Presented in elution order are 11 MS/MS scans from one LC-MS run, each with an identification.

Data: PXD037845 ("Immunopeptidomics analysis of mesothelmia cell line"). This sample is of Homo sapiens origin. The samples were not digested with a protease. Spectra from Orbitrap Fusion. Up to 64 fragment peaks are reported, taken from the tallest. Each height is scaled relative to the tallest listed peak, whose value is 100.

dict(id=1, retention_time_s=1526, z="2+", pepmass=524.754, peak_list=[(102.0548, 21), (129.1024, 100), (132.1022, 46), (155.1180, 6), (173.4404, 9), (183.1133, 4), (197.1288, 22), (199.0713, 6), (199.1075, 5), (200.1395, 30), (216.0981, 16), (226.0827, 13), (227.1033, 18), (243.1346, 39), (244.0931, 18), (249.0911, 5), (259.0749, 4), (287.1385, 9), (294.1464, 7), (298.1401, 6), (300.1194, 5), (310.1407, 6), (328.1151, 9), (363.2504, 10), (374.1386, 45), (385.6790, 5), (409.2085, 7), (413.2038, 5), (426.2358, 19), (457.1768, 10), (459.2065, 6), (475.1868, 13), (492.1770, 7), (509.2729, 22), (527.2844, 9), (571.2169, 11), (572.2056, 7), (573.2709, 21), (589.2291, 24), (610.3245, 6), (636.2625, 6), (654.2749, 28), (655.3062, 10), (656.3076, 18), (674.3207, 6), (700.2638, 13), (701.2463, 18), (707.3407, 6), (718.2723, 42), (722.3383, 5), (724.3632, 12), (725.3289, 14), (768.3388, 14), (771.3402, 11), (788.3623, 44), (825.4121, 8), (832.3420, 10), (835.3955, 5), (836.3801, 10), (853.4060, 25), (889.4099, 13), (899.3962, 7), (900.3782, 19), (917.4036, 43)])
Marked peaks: 132.1022 -> y1 +L, 200.1395 -> b2 +KA, 426.2358 -> b4 +PE, 573.2709 -> b5 +M(ox), 287.1385 -> b5^2, 674.3207 -> b6 +T, 788.3623 -> b7 +N, 917.4036 -> b8 +E, 459.2065 -> b8^2, 243.1346 -> y2-H2O, 832.3420 -> y7-NH3, 183.1133 -> b2-NH3, 409.2085 -> b4-NH3, 509.2729 -> b5-CH4SO, 610.3245 -> b6-CH4SO, 656.3076 -> b6-H2O, 724.3632 -> b7-CH4SO, 771.3402 -> b7-NH3, 385.6790 -> b7-H2O^2, 853.4060 -> b8-CH4SO, 899.3962 -> b8-H2O, 900.3782 -> b8-NH3, 889.4099 -> a8, 298.1401 -> internal APE, 374.1386 -> internal PEM(ox), 475.1868 -> internal PEM(ox)T, 492.1770 -> internal EM(ox)TN, 589.2291 -> internal PEM(ox)TN, 718.2723 -> internal PEM(ox)TNE, 102.0548 -> Imm-E
Peptide matches:
1. KAPEM(ox)TNEL, high, 99%
Modifications: oxidation on M5
Bonds covered: 6 of 8
Measured neutral mass: 1047.493 Da

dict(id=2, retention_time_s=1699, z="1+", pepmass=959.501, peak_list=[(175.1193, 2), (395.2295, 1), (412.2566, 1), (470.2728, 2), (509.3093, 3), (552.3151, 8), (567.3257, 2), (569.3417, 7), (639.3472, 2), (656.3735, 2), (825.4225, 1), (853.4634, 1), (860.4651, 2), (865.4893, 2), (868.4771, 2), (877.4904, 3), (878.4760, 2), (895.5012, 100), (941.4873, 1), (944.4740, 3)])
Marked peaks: 175.1193 -> y1 +R, 569.3417 -> y5, 656.3735 -> y6 +S, 552.3151 -> y5-NH3, 639.3472 -> y6-NH3, 895.5012 -> precursor-CH4SO, 941.4873 -> precursor-H2O
Peptide matches:
1. GVM(ox)SPPLSR, fairly high, 90%
Modifications: oxidation on M3
Bonds covered: 3 of 8
Measured neutral mass: 958.494 Da

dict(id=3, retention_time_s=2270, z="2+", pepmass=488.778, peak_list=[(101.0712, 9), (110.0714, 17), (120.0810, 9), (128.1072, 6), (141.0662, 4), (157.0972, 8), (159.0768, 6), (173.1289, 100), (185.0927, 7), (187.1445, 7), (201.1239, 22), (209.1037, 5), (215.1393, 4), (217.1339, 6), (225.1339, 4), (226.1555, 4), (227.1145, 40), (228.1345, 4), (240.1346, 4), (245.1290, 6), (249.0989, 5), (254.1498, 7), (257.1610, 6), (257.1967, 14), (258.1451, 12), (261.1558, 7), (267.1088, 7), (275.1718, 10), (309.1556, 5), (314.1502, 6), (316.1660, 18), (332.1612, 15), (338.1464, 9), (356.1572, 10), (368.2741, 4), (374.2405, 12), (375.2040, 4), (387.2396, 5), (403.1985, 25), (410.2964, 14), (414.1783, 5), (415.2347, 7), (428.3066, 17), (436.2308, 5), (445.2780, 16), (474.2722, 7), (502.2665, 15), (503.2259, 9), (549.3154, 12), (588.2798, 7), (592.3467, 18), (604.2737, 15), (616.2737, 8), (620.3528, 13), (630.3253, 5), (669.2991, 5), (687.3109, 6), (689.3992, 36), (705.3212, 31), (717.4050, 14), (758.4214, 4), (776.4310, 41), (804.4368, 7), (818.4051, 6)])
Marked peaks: 275.1718 -> y2 +QK, 374.2405 -> y3 +V, 445.2780 -> y4 +A, 592.3467 -> y5 +F, 689.3992 -> y6 +P, 776.4310 -> y7 +S, 201.1239 -> b2 +TV, 257.1610 -> y2-H2O, 258.1451 -> y2-NH3, 758.4214 -> y7-H2O, 173.1289 -> a2, 314.1502 -> internal SPF-H2O, 316.1660 -> internal PFA, 332.1612 -> internal SPF, 403.1985 -> internal SPFA, 415.2347 -> internal PFAV, 101.0712 -> Imm-Q, 120.0810 -> Imm-F
Peptide matches:
1. TVSPFAVQK, high, 99%
Modifications: none
Bonds covered: 6 of 8
Measured neutral mass: 975.541 Da

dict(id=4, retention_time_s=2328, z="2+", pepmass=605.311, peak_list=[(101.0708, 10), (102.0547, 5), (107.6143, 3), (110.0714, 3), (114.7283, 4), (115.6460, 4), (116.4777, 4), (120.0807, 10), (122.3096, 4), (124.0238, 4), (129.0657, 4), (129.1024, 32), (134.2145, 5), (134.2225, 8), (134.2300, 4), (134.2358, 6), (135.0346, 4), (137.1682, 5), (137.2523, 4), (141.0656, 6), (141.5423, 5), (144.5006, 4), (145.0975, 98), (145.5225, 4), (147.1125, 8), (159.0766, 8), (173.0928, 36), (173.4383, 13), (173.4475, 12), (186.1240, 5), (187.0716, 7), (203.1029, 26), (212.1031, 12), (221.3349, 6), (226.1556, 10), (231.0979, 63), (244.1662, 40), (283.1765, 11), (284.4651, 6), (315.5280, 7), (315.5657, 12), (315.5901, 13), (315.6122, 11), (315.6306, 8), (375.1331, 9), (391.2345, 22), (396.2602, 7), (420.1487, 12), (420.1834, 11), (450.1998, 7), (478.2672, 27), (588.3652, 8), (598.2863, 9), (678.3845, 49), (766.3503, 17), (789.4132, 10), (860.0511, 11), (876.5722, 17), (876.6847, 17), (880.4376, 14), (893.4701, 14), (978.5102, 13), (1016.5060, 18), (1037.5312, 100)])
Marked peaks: 147.1125 -> y1 +K, 244.1662 -> y2 +P, 391.2345 -> y3 +F, 478.2672 -> y4 +S, 678.3845 -> y6 +SL, 893.4701 -> y8 +SQ, 1037.5312 -> y10 +GS, 173.0928 -> b2 +TA, 129.1024 -> y1-H2O, 226.1556 -> y2-H2O, 789.4132 -> y7-NH3, 212.1031 -> b3-H2O, 145.0975 -> a2, 129.0657 -> internal AG, 101.0708 -> Imm-Q, 120.0807 -> Imm-F
Peptide matches:
1. TAGSSQSLSFPK, high, 99%
Modifications: none
Bonds covered: 7 of 11
Measured neutral mass: 1208.607 Da

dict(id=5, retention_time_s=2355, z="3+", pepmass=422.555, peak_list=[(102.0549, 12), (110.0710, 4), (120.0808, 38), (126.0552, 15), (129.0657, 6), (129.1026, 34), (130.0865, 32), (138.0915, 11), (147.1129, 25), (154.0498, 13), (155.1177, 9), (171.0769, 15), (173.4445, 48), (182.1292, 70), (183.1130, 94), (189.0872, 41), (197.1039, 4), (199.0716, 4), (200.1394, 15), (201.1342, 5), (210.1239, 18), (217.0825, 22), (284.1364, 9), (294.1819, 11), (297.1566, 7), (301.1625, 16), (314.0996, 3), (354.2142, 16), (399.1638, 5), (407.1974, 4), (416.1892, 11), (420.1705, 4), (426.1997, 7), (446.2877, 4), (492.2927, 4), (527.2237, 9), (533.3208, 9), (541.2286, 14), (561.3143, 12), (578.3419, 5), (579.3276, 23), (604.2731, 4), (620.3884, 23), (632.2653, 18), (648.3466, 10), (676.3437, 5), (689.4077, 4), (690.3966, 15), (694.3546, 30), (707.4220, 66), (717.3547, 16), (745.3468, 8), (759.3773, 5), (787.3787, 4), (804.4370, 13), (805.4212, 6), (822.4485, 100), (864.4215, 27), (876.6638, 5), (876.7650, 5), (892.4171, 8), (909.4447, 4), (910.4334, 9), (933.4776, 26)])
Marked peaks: 147.1129 -> y1 +K, 294.1819 -> y2 +F, 620.3884 -> y5 +GRL, 707.4220 -> y6 +S, 354.2142 -> y6^2, 822.4485 -> y7 +D, 129.1026 -> y1-H2O, 130.0865 -> y1-NH3, 689.4077 -> y6-H2O, 690.3966 -> y6-NH3, 804.4370 -> y7-H2O, 805.4212 -> y7-NH3, 933.4776 -> y8-H2O, 210.1239 -> b2-H2O, 297.1566 -> b3-H2O, 426.1997 -> b4-H2O, 541.2286 -> b5-H2O, 200.1394 -> a2, 301.1625 -> internal SGR, 416.1892 -> internal DSGR, 102.0549 -> Imm-E, 120.0808 -> Imm-F
Peptide matches:
1. QVSEDSGRLFK, high, 99%
Modifications: none
Bonds covered: 5 of 10
Measured neutral mass: 1264.643 Da

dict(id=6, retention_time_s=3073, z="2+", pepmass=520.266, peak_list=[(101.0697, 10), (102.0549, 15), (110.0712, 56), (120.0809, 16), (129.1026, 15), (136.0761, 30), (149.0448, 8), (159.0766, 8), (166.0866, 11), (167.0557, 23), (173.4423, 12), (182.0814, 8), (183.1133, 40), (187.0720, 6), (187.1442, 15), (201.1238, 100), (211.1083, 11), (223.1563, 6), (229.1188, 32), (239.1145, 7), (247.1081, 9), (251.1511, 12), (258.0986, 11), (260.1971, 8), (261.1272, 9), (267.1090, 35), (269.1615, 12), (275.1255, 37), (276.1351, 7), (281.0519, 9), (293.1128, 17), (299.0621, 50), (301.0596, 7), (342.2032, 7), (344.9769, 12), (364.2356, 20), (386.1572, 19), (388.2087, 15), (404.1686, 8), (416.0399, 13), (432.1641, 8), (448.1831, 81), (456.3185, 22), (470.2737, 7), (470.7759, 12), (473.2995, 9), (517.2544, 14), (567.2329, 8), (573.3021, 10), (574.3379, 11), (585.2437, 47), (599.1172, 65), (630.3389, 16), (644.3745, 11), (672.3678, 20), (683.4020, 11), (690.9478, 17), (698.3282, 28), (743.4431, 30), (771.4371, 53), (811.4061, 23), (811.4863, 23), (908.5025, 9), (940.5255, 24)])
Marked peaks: 182.0814 -> y1 +Y, 448.1831 -> y3 +HE, 585.2437 -> y4 +H, 698.3282 -> y5 +L, 811.4061 -> y6 +I, 229.1188 -> b2 +EV, 342.2032 -> b3 +I, 293.1128 -> y2-H2O, 567.2329 -> y4-H2O, 211.1083 -> b2-H2O, 574.3379 -> b5-H2O, 102.0549 -> a1, 201.1238 -> a2, 364.2356 -> internal ILH, 386.1572 -> internal HHE-H2O, 388.2087 -> internal LHH, 404.1686 -> internal HHE, 517.2544 -> internal LHHE, 110.0712 -> Imm-H, 136.0761 -> Imm-Y
Peptide matches:
1. EVILHHEY, high, 99%
Modifications: none
Bonds covered: 5 of 7
Measured neutral mass: 1038.517 Da

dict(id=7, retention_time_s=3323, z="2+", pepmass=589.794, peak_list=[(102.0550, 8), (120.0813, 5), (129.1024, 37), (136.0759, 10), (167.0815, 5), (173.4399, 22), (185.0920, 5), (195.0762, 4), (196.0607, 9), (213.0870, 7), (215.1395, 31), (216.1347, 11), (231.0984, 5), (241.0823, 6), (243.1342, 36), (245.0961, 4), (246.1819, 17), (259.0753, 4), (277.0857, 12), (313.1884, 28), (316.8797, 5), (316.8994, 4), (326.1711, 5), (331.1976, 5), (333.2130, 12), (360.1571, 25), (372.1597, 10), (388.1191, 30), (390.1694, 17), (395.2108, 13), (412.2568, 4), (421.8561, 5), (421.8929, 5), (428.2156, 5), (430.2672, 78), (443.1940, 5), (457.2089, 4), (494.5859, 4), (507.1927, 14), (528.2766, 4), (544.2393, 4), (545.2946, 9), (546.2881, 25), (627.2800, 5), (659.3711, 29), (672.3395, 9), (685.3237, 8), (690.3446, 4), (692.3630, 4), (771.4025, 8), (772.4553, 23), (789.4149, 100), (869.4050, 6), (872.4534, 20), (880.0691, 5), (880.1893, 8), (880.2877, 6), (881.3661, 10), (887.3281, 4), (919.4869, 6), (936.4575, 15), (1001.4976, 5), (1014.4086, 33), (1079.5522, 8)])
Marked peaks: 246.1819 -> y2 +KV, 333.2130 -> y3 +S, 430.2672 -> y4 +P, 545.2946 -> y5 +D, 692.3630 -> y6 +F, 789.4149 -> y7 +P, 395.2108 -> y7^2, 936.4575 -> y8 +M(ox), 243.1342 -> b2 +IE, 390.1694 -> b3 +M(ox), 412.2568 -> y4-H2O, 771.4025 -> y7-H2O, 872.4534 -> y8-CH4SO, 1001.4976 -> y9-CH4SO, 326.1711 -> b3-CH4SO, 372.1597 -> b3-H2O, 685.3237 -> b6-CH4SO, 869.4050 -> b8-CH4SO, 215.1395 -> a2, 167.0815 -> internal PS-H2O, 185.0920 -> internal PS, 213.0870 -> internal DP, 216.1347 -> internal SK, 245.0961 -> internal M(ox)P, 259.0753 -> internal EM(ox)-H2O, 277.0857 -> internal EM(ox), 313.1884 -> internal PSK, 360.1571 -> internal PFD, 428.2156 -> internal DPSK, 457.2089 -> internal PFDP, 507.1927 -> internal M(ox)PFD, 544.2393 -> internal PFDPS, 672.3395 -> internal PFDPSK, 102.0550 -> Imm-E, 120.0813 -> Imm-F
Peptide matches:
1. IEM(ox)PFDPSKV, high, 99%
Modifications: oxidation on M3
Bonds covered: 7 of 9
Measured neutral mass: 1177.573 Da

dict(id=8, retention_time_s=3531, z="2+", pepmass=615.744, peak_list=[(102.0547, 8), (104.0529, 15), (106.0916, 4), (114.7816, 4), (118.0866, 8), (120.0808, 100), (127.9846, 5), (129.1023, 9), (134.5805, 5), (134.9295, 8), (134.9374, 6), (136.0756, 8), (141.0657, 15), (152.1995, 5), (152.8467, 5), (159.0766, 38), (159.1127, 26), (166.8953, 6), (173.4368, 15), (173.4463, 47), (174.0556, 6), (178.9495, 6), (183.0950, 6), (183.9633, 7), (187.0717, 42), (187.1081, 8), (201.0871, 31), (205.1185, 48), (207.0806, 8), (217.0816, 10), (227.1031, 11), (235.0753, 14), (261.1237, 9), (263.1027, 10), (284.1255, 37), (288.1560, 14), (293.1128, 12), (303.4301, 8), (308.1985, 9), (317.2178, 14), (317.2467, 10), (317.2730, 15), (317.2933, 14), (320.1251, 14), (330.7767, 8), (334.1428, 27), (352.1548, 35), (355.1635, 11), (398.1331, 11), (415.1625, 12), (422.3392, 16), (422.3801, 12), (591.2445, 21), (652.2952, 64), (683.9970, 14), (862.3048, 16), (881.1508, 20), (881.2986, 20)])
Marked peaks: 118.0866 -> y1 +V, 205.1185 -> y2 +S, 352.1548 -> y3 +M(ox), 187.0717 -> b2 +GE, 334.1428 -> b3 +F, 187.1081 -> y2-H2O, 288.1560 -> y3-CH4SO, 862.3048 -> b9-NH3, 159.0766 -> a2, 102.0547 -> Imm-E, 104.0529 -> Imm-M, 120.0808 -> Imm-F
Peptide matches:
1. GEFDNAGGMM(ox)SV, fairly high, 85%
Modifications: oxidation on M10
Bonds covered: 5 of 11
Measured neutral mass: 1229.473 Da

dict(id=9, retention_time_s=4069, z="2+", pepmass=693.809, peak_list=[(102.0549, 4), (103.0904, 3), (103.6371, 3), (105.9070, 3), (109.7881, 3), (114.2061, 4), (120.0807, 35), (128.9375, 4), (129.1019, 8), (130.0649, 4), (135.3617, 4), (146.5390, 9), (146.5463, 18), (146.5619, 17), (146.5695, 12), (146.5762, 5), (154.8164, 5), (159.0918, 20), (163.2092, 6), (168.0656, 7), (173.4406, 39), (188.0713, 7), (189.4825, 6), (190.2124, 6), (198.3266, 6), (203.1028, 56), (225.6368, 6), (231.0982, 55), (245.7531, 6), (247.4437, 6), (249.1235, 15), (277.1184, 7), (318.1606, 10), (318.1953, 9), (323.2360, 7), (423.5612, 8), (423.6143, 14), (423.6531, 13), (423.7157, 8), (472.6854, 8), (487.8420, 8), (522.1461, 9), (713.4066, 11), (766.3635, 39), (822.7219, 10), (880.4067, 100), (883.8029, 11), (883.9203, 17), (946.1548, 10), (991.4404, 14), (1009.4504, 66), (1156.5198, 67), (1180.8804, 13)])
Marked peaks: 766.3635 -> y6, 880.4067 -> y7 +N, 1009.4504 -> y8 +E, 1156.5198 -> y9 +F, 231.0982 -> b2 +TE, 991.4404 -> y8-H2O, 203.1028 -> a2, 249.1235 -> internal EF-CO, 277.1184 -> internal EF, 102.0549 -> Imm-E, 120.0807 -> Imm-F, 159.0918 -> Imm-W
Peptide matches:
1. TEFENGNRSWF, fairly high, 90%
Modifications: none
Bonds covered: 4 of 10
Measured neutral mass: 1385.603 Da

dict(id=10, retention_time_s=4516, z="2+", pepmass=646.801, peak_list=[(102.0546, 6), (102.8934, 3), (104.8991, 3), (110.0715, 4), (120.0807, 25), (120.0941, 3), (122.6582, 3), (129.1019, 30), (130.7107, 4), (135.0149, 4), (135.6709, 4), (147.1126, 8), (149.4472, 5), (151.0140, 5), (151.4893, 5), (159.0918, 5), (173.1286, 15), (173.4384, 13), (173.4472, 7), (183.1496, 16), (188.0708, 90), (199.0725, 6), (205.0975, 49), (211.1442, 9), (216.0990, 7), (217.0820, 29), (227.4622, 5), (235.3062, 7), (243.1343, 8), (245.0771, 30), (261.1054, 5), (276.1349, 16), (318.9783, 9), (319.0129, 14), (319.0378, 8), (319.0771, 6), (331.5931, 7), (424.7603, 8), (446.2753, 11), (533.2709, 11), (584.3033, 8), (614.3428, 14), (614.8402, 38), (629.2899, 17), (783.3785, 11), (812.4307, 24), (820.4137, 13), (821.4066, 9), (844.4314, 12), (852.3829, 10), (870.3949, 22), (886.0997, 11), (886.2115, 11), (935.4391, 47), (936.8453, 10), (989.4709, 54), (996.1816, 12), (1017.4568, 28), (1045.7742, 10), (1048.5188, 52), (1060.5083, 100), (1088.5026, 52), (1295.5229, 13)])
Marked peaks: 205.0975 -> y1 +W, 276.1349 -> y2 +A, 820.4137 -> y7, 935.4391 -> y8 +D, 1048.5188 -> y9 +I, 245.0771 -> b2 +DE, 629.2899 -> b5 +IDR, 870.3949 -> b8 +PGS, 1017.4568 -> b9 +F, 1088.5026 -> b10 +A, 852.3829 -> b8-H2O, 217.0820 -> a2, 989.4709 -> a9, 1060.5083 -> a10, 102.0546 -> Imm-E, 120.0807 -> Imm-F, 159.0918 -> Imm-W
Peptide matches:
1. DEIDRPGSFAW, high, 99%
Modifications: none
Bonds covered: 7 of 10
Measured neutral mass: 1291.587 Da

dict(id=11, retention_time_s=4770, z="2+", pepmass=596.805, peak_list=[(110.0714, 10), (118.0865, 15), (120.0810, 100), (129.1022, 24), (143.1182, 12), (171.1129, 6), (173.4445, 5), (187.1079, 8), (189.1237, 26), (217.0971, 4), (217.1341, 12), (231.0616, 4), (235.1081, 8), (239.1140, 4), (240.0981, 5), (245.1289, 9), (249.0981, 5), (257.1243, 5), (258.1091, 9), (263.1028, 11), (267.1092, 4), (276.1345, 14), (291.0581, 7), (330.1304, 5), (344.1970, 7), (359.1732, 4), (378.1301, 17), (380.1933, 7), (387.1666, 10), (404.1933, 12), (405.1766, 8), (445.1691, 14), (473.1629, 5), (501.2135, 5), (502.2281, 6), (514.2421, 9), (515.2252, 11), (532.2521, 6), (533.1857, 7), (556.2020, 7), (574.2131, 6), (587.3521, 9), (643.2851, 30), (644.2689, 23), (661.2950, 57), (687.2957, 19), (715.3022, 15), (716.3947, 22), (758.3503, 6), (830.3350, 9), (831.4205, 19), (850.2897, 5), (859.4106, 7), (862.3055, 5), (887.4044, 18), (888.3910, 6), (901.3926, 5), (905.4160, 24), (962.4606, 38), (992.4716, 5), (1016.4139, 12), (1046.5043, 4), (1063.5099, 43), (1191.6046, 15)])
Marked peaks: 118.0865 -> y1 +V, 189.1237 -> y2 +A, 257.1243 -> b2 +QQ, 404.1933 -> b3 +F, 532.2521 -> b4 +Q, 661.2950 -> b5 +E, 758.3503 -> b6 +P, 905.4160 -> b7 +F, 171.1129 -> y2-H2O, 239.1140 -> b2-H2O, 240.0981 -> b2-NH3, 387.1666 -> b3-NH3, 514.2421 -> b4-H2O, 515.2252 -> b4-NH3, 643.2851 -> b5-H2O, 644.2689 -> b5-NH3, 887.4044 -> b7-H2O, 888.3910 -> b7-NH3, 217.1341 -> internal PF-CO, 245.1289 -> internal PF, 258.1091 -> internal QE, 276.1345 -> internal QF, 344.1970 -> internal PFV, 405.1766 -> internal FQE, 502.2281 -> internal FQEP, 120.0810 -> Imm-F
Peptide matches:
1. QQFQEPFVAV, high, 99%
Modifications: none
Bonds covered: 8 of 9
Measured neutral mass: 1191.595 Da
Another precursor seems to contribute: KTMDEVIERA (2+), giving 587.3521 -> y5, 716.3947 -> y6, 831.4205 -> y7, 962.4606 -> y8, 1063.5099 -> y9